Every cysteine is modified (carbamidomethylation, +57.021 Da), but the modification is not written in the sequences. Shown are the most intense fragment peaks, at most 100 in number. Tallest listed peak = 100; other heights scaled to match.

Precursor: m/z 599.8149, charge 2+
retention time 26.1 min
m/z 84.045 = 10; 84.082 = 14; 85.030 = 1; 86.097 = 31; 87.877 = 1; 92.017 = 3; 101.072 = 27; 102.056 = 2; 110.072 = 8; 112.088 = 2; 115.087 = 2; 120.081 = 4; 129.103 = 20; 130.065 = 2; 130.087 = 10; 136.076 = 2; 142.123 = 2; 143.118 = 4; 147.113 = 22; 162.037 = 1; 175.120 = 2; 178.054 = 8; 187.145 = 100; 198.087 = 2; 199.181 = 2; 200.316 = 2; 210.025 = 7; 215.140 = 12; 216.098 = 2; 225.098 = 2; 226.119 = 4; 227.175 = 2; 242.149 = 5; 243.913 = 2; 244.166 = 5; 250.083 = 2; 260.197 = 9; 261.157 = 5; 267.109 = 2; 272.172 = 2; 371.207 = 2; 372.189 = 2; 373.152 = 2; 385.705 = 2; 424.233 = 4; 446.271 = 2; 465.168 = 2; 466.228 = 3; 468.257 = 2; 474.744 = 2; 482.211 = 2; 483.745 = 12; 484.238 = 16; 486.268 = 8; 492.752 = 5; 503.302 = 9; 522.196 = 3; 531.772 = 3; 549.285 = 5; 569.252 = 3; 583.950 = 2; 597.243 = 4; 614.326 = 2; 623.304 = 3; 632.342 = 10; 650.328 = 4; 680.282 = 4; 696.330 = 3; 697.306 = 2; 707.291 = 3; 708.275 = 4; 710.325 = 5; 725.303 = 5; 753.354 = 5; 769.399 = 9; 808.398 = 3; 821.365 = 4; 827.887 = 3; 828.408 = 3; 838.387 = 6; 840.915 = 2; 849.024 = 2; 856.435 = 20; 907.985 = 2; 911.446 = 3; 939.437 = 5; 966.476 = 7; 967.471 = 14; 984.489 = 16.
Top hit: TIQSHEGWIK
Chance of being right: 0.99
PTMs: none
Formula: C54H83N15O16
Precursor mass error: +0.9 ppm
Share of listed intensity explained: 73%
Bonds covered: 9 of 9
Source protein: Thioredoxin domain-containing protein (FUG_LOCUS343290, A0A4E9EDH4)
Residues: 115-124
Protein's organism: Gibberella zeae
Neutral mass: 1197.615 Da
Peptide ends: one end was not made by the enzyme
Assignments: 147.113 y1, 260.197 y2, 446.271 y3, 503.302 y4, 632.342 y5, 769.399 y6, 856.435 y7, 984.489 y8, 492.752 y8++, 549.285 y9++, 215.140 b2, 696.330 b6, 753.354 b7, 939.437 b8, 129.103 y1-H2O, 130.087 y1-NH3, 486.268 y4-NH3, 614.326 y5-H2O, 966.476 y8-H2O, 967.471 y8-NH3, 483.745 y8-H2O++, 484.238 y8-NH3++, 187.145 a2, 911.446 a8, 198.087 int QS-H2O, 216.098 int QS, 225.098 int SH, 242.149 int IQ, 267.109 int HE, 373.152 int EGW, 84.045 Imm-E-H2O, 84.082 Imm-K-NH3, 86.097 Imm-L/I, 101.072 Imm-Q, 102.056 Imm-E, 110.072 Imm-H

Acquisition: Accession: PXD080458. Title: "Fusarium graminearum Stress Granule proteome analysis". Sample source (organism): Fusarium graminearum. Sample conditions: extract: stress granule-enriched fraction. The proteins had been digested by trypsin. Note that the instrument was Q Exactive.